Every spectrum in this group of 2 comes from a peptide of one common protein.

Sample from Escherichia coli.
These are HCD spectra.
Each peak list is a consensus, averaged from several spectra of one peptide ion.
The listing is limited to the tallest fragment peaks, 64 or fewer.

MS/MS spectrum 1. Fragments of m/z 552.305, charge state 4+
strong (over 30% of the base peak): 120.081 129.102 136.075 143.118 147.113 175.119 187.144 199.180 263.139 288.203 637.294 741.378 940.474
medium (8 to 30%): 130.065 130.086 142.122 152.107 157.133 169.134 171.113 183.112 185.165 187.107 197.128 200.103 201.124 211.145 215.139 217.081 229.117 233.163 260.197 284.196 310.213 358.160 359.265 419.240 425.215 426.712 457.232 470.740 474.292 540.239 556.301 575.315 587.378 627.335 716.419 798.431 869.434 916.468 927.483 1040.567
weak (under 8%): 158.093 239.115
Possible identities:
1. LGILKGDVDELIAQNAHRPF: 99%
Ion assignments: F immonium 120.081, a2 143.118, b2 171.113, y2 263.139, b3 284.196, internal DEL 358.160, y3 419.240, y7-NH3²⁺ 426.712, internal VDEL 457.232, y8²⁺ 470.740, y4 556.301, y10-NH3²⁺ 575.315, y5 627.335, y6 741.378, y7 869.434, y8 940.474, b10 1040.567

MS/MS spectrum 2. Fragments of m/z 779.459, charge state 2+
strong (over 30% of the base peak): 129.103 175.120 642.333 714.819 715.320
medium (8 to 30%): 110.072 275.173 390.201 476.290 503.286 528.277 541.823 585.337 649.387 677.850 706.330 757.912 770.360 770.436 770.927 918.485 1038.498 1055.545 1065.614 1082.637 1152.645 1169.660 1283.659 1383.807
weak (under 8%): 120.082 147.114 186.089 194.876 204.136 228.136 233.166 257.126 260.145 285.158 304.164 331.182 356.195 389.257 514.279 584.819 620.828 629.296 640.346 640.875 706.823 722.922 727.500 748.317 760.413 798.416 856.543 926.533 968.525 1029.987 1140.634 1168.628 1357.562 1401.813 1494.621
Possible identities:
1. LFKSPEEIAVLRR: 99%
Ion assignments: F immonium 120.082, y1 175.120, a2 233.166, b3 389.257, b4 476.290, y9²⁺ 541.823, y10²⁺ 585.337, y11-NH3²⁺ 640.875, y11²⁺ 649.387, y12²⁺ 722.922, y6 727.500, y7 856.543, y9-NH3 1065.614, y9 1082.637, y10-NH3 1152.645, b12 1383.807

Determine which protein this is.
Xaa-Pro aminopeptidase (pepP, P15034).

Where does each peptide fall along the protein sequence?
LFKSPEEIAVLRR (175-187), LGILKGDVDELIAQNAHRPF (329-348).

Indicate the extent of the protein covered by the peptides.
Coverage = 33/441 residues = 7%.